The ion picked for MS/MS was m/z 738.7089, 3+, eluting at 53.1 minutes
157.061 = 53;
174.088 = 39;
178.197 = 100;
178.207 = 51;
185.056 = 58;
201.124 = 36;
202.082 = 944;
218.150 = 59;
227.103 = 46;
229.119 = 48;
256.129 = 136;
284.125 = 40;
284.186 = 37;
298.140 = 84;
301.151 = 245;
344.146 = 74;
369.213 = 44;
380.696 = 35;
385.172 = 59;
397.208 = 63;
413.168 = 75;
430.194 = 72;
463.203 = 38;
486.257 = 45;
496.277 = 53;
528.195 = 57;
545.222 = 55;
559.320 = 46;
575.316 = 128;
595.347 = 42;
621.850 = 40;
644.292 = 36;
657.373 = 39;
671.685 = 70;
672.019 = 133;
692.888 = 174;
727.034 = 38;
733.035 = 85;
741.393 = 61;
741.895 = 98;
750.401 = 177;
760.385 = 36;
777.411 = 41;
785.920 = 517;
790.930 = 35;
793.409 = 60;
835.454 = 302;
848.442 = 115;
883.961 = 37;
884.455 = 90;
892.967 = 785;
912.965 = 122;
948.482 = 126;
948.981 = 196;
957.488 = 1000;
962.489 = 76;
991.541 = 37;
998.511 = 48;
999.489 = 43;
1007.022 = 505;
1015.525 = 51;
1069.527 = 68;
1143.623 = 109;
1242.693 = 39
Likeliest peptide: SNVEDVADAAVKNARDNLNKA (prob. 99%)
Modified residues: none
Elemental formula: C90H152N30O35
Theoretical neutral mass: 2213.1036 Da
Intensity explained: 80%
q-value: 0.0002
From protein: Uncharacterized protein (LOC112272658, A0A2K1IX92)
Neutral mass: 2213.105 Da
Order not fixed by the main ion series: S1-N2, N13-D16, N17-N19, K20-A21
Annotation:
157.061 = 53 <none>;
174.088 = 39 <a2>;
178.197 = 100 <none>;
178.207 = 51 <none>;
185.056 = 58 <b2-NH3>;
201.124 = 36 <y2-NH3>;
202.082 = 944 <b2>;
218.150 = 59 <y2>;
227.103 = 46 <none>;
229.119 = 48 <int. VE>;
256.129 = 136 <none>;
284.125 = 40 <b3-NH3>;
284.186 = 37 <none>;
298.140 = 84 <none>;
301.151 = 245 <b3>;
344.146 = 74 <int. VED>;
369.213 = 44 <none>;
380.696 = 35 <none>;
385.172 = 59 <none>;
397.208 = 63 <none>;
413.168 = 75 <b4-NH3>;
430.194 = 72 <b4>;
463.203 = 38 <none>;
486.257 = 45 <none>;
496.277 = 53 <none>;
528.195 = 57 <b5-NH3>;
545.222 = 55 <b5>;
559.320 = 46 <y5>;
575.316 = 128 <none>;
595.347 = 42 <none>;
621.850 = 40 <y11^2>;
644.292 = 36 <b6>;
657.373 = 39 <y12^2>;
671.685 = 70 <y19^3>;
672.019 = 133 <y19^3 iso1>;
692.888 = 174 <y13^2>;
727.034 = 38 <none>;
733.035 = 85 <p-NH3^3>;
741.393 = 61 <y14-H2O^2>;
741.895 = 98 <y14-H2O^2 iso1>;
750.401 = 177 <y14^2>;
760.385 = 36 <none>;
777.411 = 41 <y15-NH3^2>;
785.920 = 517 <y15^2>;
790.930 = 35 <none>;
793.409 = 60 <none>;
835.454 = 302 <y16^2>;
848.442 = 115 <none>;
883.961 = 37 <y17-H2O^2>;
884.455 = 90 <y8-NH3>;
892.967 = 785 <y17^2>;
912.965 = 122 <none>;
948.482 = 126 <y18-H2O^2>;
948.981 = 196 <y18-NH3^2>;
957.488 = 1000 <y18^2>;
962.489 = 76 <none>;
991.541 = 37 <none>;
998.511 = 48 <y9-NH3>;
999.489 = 43 <none>;
1007.022 = 505 <y19^2>;
1015.525 = 51 <y9>;
1069.527 = 68 <none>;
1143.623 = 109 <y10>;
1242.693 = 39 <y11>

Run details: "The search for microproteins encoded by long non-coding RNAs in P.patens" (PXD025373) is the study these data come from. Origin (species): Physcomitrium patens. The analysis was done without digesting the sample with a protease. Note that the data were acquired on Q Exactive HF with HCD fragmentation.